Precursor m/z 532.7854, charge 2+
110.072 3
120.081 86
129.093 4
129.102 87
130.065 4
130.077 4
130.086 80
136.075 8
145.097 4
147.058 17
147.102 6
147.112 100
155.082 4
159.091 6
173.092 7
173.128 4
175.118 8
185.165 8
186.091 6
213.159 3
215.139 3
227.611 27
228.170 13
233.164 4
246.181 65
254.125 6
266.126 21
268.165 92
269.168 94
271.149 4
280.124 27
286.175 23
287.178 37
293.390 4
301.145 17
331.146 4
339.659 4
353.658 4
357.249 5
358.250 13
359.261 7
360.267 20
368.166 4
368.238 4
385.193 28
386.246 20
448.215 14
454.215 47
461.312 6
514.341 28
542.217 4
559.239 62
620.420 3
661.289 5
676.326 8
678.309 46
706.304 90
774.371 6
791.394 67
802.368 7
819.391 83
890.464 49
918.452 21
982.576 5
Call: RNNC[Propionamide]FLVK (90%)
Mods: propionamide on C4
Theoretical neutral mass: 1063.5597 Da
Precursor error: -3.2 ppm
Matched intensity: 61%
Bonds covered: 6 of 7
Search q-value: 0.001
Precursor neutral mass: 1063.556 Da
Order taken from the database: R1-N2
Matched peaks:
imm. F	120.081
y1-H2O	129.102
y1-NH3	130.086
y1	147.112
int. LV-CO	185.165
int. LV	213.159
y2-H2O	228.170
y2	246.181
b2-NH3	254.125
b2	271.149
b4 2+	280.124
b5 2+	353.658
y3	359.261
b3-NH3	368.166
b3	385.193
b4-NH3	542.217
b4	559.239
a5	678.309
b5	706.304
a6	791.394
b6-NH3	802.368
b6	819.391
a7	890.464
b7	918.452

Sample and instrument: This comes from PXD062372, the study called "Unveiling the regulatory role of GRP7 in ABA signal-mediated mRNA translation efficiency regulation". In terms of species, the sample is from Arabidopsis thaliana. Recorded for this sample: material: seedlings, 3 days old; strain: Col-0; genotype: pACTIN2::FLAG-eL18y transgenic; extract: anti-FLAG immunoprecipitate; method: in-gel digest, nanoLC-MS/MS Q Exactive. Proteolysis was carried out with trypsin. Fragmentation | HCD.